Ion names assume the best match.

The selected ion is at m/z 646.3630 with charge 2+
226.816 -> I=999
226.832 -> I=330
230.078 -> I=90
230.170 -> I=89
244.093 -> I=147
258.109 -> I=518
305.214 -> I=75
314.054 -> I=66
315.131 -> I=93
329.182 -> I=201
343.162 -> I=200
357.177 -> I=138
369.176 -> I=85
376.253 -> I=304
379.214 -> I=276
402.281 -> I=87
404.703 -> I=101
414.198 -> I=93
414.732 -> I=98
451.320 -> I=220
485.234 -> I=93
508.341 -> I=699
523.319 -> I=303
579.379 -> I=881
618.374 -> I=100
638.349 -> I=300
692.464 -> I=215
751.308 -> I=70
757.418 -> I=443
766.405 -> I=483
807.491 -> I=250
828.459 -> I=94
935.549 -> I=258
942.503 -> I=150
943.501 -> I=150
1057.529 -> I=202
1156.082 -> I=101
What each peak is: 451.32 [y1+] | 508.34 [y2+] | 579.38 [y3+] | 692.46 [y4+] | 807.49 [y5+] | 935.55 [y7+] | 258.11 [b3+] | 357.18 [b4+] | 414.20 [b5+] | 485.23 [b6+] | 329.18 [a4+] | 244.09 [int(GAD)] | 343.16 [int(ADVG)] | 305.21 [cleaved tag]
Assignment: AADVGADIAGK[TMTpro] 99%
Formula: C49[13C]7H95N13[15N]2O19
Monoisotopic mass: 1290.7104 Da
Precursor error: +0.8 ppm
Explained intensity: 44%
Backbone bonds with an ion: 8 of 10
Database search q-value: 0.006
Source protein: Putative K(+)-stimulated pyrophosphate-energized sodium pump (ppa, Q6MMC1)
Protein positions: 184-194
Organism: Bdellovibrio bacteriovorus

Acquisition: The digest was prepared with trypsin. Spectra were acquired on Orbitrap Fusion Lumos.